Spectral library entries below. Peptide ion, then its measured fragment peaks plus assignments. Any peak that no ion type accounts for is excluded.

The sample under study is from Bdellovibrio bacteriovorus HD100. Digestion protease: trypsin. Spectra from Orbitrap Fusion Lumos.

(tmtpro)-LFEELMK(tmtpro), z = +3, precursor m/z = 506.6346
120.081|10 = immonium F
217.136|4 = internal LM-CO
245.132|3 = internal LM
277.116|4 = internal FE
291.682|3 = y2++
305.214|14 = cleaved tag
390.304|10 = a1
418.298|68 = b1
451.319|100 = y1
537.370|5 = a2
565.366|45 = b2
582.359|69 = y2
666.417|5 = a3
694.408|59 = b3
795.456|15 = a4
823.450|86 = b4
936.537|12 = b5
How sure: highly likely

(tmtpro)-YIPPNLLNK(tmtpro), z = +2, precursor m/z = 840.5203
305.214|15 = cleaved tag
309.156|7 = internal PPN
422.238|9 = internal IPPN
440.282|17 = a1
451.319|30 = y1
468.277|100 = b1
535.322|11 = internal PPNLL
550.342|43 = y7++
553.364|26 = a2
565.362|24 = y2
581.360|88 = b2
649.368|9 = internal PPNLLN
678.447|14 = y3
791.527|6 = y4
905.570|10 = y5
1002.619|17 = y6
1099.678|96 = y7
1212.751|10 = y8
How sure: almost certain

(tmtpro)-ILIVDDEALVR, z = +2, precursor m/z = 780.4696
227.175|5 = internal LI
257.160|9 = y2-NH3
274.187|6 = y2
305.213|27 = cleaved tag
330.128|38 = internal VDD
360.102|6 = internal DDE
370.246|9 = y3-NH3
387.269|9 = y3
390.303|27 = a1
418.298|65 = b1
458.309|46 = y4
531.382|43 = b2
587.349|100 = y5
644.466|48 = b3
685.345|6 = y6-NH3
702.376|90 = y6
743.534|19 = b4
817.403|16 = y7
858.561|26 = b5
916.473|23 = y8
973.583|27 = b6
1029.556|26 = y9
1102.630|19 = b7
1142.636|76 = y10
1173.671|25 = b8
How sure: almost certain

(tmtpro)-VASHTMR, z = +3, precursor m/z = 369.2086
110.071|79 = immonium H
175.119|35 = y1
207.087|6 = internal SH-H2O
225.098|9 = internal SH
263.631|12 = y4-H2O++
272.636|21 = y4++
305.214|36 = cleaved tag
306.159|21 = y2
307.147|11 = y5-H2O++
363.205|17 = p-H2O+++
376.287|26 = a1
389.196|9 = y3-H2O
404.282|90 = b1
407.206|100 = y3
475.319|55 = b2
526.256|11 = y4-H2O
534.357|12 = a3
544.265|30 = y4
544.340|18 = b3-H2O
562.351|36 = b3
613.285|15 = y5-H2O
631.297|29 = y5
684.323|14 = y6-H2O
702.334|52 = y6
How sure: almost certain